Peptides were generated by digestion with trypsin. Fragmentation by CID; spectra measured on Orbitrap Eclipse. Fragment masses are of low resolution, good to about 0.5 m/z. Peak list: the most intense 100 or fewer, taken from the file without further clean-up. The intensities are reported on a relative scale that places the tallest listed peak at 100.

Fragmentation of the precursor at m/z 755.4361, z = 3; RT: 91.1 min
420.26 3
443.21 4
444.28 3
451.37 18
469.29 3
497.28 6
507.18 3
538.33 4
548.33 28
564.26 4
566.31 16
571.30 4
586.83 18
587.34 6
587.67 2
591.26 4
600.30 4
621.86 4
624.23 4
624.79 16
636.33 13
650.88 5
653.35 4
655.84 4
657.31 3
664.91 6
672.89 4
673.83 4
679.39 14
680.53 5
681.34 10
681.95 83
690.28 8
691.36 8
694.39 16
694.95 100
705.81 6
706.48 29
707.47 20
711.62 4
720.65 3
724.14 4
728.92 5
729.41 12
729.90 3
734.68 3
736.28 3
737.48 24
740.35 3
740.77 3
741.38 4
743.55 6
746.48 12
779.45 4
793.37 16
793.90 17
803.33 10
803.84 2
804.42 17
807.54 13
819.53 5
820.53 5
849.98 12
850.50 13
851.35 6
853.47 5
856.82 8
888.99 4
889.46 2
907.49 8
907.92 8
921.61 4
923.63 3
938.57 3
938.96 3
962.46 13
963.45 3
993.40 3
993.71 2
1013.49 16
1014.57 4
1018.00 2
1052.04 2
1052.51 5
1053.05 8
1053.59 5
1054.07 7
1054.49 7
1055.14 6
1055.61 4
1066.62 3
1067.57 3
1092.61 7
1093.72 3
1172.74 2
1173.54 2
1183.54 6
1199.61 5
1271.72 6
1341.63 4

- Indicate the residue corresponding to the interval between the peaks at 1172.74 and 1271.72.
  A residue mass of 99.07, that of valine (V), matches the observed gap of 98.98.

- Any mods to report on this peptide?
  Yes, it carries a TMTpro tag on the N-terminus and a TMTpro tag on K14.

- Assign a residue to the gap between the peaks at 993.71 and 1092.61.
  Gap 98.90: valine (V), residue mass 99.07.

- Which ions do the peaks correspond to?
  420.26: b1+
451.37: y1+
548.33: a2+ or y2-H2O+
566.31: y2+
586.83: b8++
636.33: b9++
679.39: y3+
680.53: y3+ iso1
729.41: b10++
793.90: b11++
807.54: y4+
849.98: b12++
907.49: b13++
993.71: y5+
1092.61: y6+
1093.72: y6+ iso1
1172.74: b8+
1271.72: b9+

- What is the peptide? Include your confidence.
  [TMTpro]-DRLPSLADVWQIDK[TMTpro] (almost certain)